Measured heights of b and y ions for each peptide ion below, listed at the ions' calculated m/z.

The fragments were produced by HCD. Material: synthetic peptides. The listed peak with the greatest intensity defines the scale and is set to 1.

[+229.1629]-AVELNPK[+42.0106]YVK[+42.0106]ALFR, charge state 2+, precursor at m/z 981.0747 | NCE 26
756.445 / 1.00 b5; 529.318 / 0.72 b3; 1205.704 / 0.66 y9; 642.402 / 0.60 b4; 301.207 / 0.50 b1;
400.276 / 0.50 b2; 1319.747 / 0.32 y10; 175.119 / 0.21 y1; 1432.831 / 0.17 y11; 938.546 / 0.14 y7;
676.414 / 0.12 y5; 1561.874 / 0.12 y12; 506.309 / 0.11 y4; 1023.604 / 0.11 b7; 593.837 / 0.10 b8++;
1186.667 / 0.10 b8; 775.482 / 0.09 y6; 322.187 / 0.08 y2; 603.356 / 0.08 y9++; 763.943 / 0.08 b11++;
435.271 / 0.07 y3; 1285.735 / 0.07 b9; 512.305 / 0.05 b7++; 853.498 / 0.03 b6; 1108.651 / 0.03 y8;
1455.841 / 0.03 b10; 1526.878 / 0.03 b11; 830.975 / 0.02 y13++

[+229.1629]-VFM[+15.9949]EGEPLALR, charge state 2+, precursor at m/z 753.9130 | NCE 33
329.239 / 1.00 b1; 569.377 / 0.81 y5; 175.119 / 0.66 y1; 755.441 / 0.32 y7; 938.449 / 0.31 b6;
476.307 / 0.25 b2; 884.484 / 0.15 y8; 752.385 / 0.12 b4; 1178.587 / 0.11 y10; 1148.586 / 0.07 b8;
288.203 / 0.06 y2; 623.342 / 0.06 b3; 359.240 / 0.05 y3; 1219.623 / 0.04 b9; 698.420 / 0.03 y6;
1031.519 / 0.03 y9; 1332.707 / 0.03 b10

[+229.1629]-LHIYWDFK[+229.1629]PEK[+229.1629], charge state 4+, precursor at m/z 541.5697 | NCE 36
480.313 / 1.00 b2; 704.405 / 0.51 y7++; 553.852 / 0.39 y5++; 602.371 / 0.39 y3; 611.366 / 0.38 y6++;
593.397 / 0.29 b3; 785.937 / 0.25 y8++; 343.254 / 0.17 b1; 240.660 / 0.13 b2++; 756.461 / 0.12 b4;
297.202 / 0.11 b3++; 376.276 / 0.10 y1; 505.318 / 0.08 y2; 529.287 / 0.07 b6++; 301.689 / 0.06 y3++;
378.734 / 0.06 b4++; 521.303 / 0.02 b8+++; 781.450 / 0.02 b8++; 842.479 / 0.01 y9++; 1057.567 / 0.01 b6

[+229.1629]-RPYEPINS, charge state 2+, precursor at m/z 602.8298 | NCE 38
436.745 / 1.00 b5++; 388.219 / 0.45 b4++; 493.287 / 0.32 b6++; 550.309 / 0.31 b7++; 775.430 / 0.22 b4;
220.093 / 0.19 y2; 386.271 / 0.15 b1; 985.567 / 0.10 b6; 430.230 / 0.08 y4; 646.387 / 0.03 b3

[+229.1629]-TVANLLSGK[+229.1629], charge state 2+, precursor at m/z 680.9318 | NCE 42
331.218 / 1.00 b1; 615.366 / 0.68 b4; 520.329 / 0.62 y3; 430.286 / 0.54 b2; 501.323 / 0.41 b3;
433.297 / 0.40 y2; 633.413 / 0.33 y4; 728.450 / 0.33 b5; 376.276 / 0.25 y1; 841.534 / 0.15 b6;
931.577 / 0.14 y7; 746.497 / 0.12 y5; 860.540 / 0.11 y6; 1030.646 / 0.07 y8; 928.567 / 0.05 b7;
985.588 / 0.02 b8